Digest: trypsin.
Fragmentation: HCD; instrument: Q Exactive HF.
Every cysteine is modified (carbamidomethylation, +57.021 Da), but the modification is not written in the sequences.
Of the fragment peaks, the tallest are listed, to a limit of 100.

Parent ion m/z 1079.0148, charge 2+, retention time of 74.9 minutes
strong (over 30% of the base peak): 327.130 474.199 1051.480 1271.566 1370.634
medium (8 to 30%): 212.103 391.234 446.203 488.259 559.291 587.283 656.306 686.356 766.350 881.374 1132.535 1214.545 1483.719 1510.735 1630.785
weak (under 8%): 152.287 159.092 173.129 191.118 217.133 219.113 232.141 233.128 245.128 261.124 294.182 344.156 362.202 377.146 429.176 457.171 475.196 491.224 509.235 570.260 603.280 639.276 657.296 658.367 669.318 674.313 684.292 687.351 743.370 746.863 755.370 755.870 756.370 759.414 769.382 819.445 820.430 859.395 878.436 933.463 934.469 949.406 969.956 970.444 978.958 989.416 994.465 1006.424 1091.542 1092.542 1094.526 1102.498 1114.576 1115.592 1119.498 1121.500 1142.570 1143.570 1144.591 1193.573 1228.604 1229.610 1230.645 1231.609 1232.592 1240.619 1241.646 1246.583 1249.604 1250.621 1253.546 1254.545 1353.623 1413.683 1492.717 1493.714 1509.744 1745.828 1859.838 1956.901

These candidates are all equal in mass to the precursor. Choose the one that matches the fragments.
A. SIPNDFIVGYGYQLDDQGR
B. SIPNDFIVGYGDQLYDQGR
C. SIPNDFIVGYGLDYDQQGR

Best fit: C

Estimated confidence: very strong
Identified fragments:
- a2, 173.129
- int(PN), 212.103
- y2, 232.141
- int(PND), 327.130
- int(NDF), 377.146
- int(DQQG), 429.176
- int(PNDF), 474.199
- y4, 488.259
- b5-H2O, 509.235
- int(PNDFI), 587.283
- y5, 603.280
- b6-H2O, 656.306
- b6, 674.313
- int(PNDFIV), 686.356
- y6, 766.350
- b7-H2O, 769.382
- y7, 881.374
- y17-H2O++, 969.956
- y17-NH3++, 970.444
- y17++, 978.958
- y8, 994.465
- y9, 1051.480
- y10, 1214.545
- y11-H2O, 1253.546
- y11-NH3, 1254.545
- y11, 1271.566
- y12, 1370.634
- y13, 1483.719
- y14, 1630.785
- y15, 1745.828
- y17, 1956.901